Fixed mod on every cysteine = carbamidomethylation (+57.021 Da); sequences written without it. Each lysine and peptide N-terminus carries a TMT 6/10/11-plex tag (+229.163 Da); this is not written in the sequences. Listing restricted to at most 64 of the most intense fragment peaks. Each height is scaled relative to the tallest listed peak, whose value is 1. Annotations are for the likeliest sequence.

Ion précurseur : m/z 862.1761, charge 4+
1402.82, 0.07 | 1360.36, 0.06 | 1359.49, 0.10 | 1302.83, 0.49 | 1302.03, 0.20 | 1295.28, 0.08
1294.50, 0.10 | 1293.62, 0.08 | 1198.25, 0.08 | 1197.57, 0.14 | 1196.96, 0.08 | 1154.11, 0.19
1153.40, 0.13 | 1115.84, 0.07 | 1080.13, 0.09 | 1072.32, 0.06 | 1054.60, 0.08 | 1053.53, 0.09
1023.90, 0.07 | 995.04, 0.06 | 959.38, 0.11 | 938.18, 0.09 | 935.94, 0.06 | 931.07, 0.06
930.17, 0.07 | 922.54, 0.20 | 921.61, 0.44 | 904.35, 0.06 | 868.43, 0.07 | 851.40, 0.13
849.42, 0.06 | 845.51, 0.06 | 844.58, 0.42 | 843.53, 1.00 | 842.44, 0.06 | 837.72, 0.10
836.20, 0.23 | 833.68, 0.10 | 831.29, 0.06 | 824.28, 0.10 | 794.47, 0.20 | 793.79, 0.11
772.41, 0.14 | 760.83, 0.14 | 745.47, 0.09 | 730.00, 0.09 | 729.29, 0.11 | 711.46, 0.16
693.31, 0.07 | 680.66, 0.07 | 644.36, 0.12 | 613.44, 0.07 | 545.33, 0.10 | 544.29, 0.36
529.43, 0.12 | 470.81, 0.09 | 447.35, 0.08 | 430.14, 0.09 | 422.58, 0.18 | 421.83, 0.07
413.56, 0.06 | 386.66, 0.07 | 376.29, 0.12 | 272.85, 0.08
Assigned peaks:
* 376.29 = y1+ +K
* 447.35 = y2+ +A
* 544.29 = y3+ +P
* 272.85 = y3++
* 711.46 = y4+ +S[Phospho]
* 959.38 = y6+ +TF
* 644.36 = y9++ +AEQ
* 729.29 = y11++ +GL
* 1153.40 = y18++
* 1196.96 = y19++ +S
* 1302.03 = y21++ +PL
* 529.43 = b3+ +SLV
* 772.41 = b5+ +QD
* 843.53 = b6+ +A
* 470.81 = b7++ +P
* 1053.53 = b8+ +L
* 995.04 = b16++
* 1080.13 = b18++ +GL
* 1115.84 = b19++ +A
* 1294.50 = b22++ +EQT
* 613.44 = y4-H3PO4+
* 693.31 = y4-H2O+
* 680.66 = y11-H3PO4++
* 921.61 = b15-H2O++
* 1402.82 = b24-H3PO4++
* 837.72 = prec-H3PO4++++
* 545.33 = y3+ M+1
* 844.58 = b6+ M+1
Assignment: SLVQDAPLSDCTETIEGLAEQTFS[Phospho]PAK (confidence 0.99)
Monoisotopic mass: 3444.6777 Da | Mass error: -0.7 ppm | Intensity explained: 54% | Cleavages seen: 15 of 26 | Residues the ladder does not order: S1-V3, Q4-D5, D10-E16, G17-L18, E20-Q21

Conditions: Sample: Mus musculus. Protease used: trypsin. Mass spectrometer Orbitrap Fusion, fragmentation CID. Expect fragment mass errors of up to 0.5 m/z.